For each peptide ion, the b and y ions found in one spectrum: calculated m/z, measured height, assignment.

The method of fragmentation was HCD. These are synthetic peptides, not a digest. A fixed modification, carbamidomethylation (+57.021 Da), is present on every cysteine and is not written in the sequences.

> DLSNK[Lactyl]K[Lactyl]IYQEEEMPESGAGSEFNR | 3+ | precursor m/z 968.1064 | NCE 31
175.119 25 y1
229.118 19 b2
289.162 10 y2
316.150 15 b3
355.167 2 y6^2
430.193 14 b4
436.230 15 y3
462.712 1 y9^2
527.233 4 y10^2
565.273 2 y4
575.760 53 y11^2
617.819 1 b9^2
630.309 35 b5
641.280 16 y12^2
652.305 11 y5
682.341 8 b10^2
709.326 30 y6
746.862 1 b11^2
780.363 9 y7
830.425 18 b6
837.385 32 y8
924.417 48 y9
943.509 27 b7
1053.460 21 y10
1106.573 7 b8
1150.512 100 y11
1234.631 6 b9
1281.553 13 y12
1410.595 4 y13
1539.638 1 y14
1668.681 3 y15

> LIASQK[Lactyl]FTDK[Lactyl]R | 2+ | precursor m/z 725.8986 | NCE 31
175.119 32 y1
227.175 100 b2
298.213 19 b3
357.213 2 b6^2
369.693 1 y5^2
375.235 71 y2
385.245 8 b4
469.751 9 y6^2
490.262 19 y3
533.780 13 y7^2
577.296 18 y8^2
591.310 42 y4
612.815 6 y9^2
713.419 5 b6
738.378 88 y5
938.494 70 y6
961.535 2 b8
1066.553 18 y7
1076.562 4 b9
1153.585 48 y8
1224.622 98 y9
1337.706 1 y10

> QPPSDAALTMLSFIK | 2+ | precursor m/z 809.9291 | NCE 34
147.113 41 y1
226.119 8 b2
260.197 34 y2
407.265 23 y3
494.297 52 y4
607.381 25 y5
697.373 7 y13^2
738.422 26 y6
745.900 18 y14^2
839.470 49 y7
952.554 50 y8
1023.591 51 y9
1094.628 45 y10
1209.655 25 y11
1296.687 27 y12
1393.740 100 y13

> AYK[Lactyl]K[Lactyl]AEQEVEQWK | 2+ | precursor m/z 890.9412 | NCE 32
147.113 100 y1
235.108 21 b2
333.192 31 y2
418.213 9 b6^2
435.224 100 b3
461.251 23 y3
590.293 40 y4
596.298 2 b9^2
635.340 13 b4
689.362 23 y5
706.377 12 b5
773.891 12 y11^2
835.420 16 b6
946.463 13 y7
1075.505 24 y8
1092.521 2 b8
1146.543 49 y9
1191.589 2 b9
1346.659 40 y10
1448.690 1 b11
1546.775 3 y11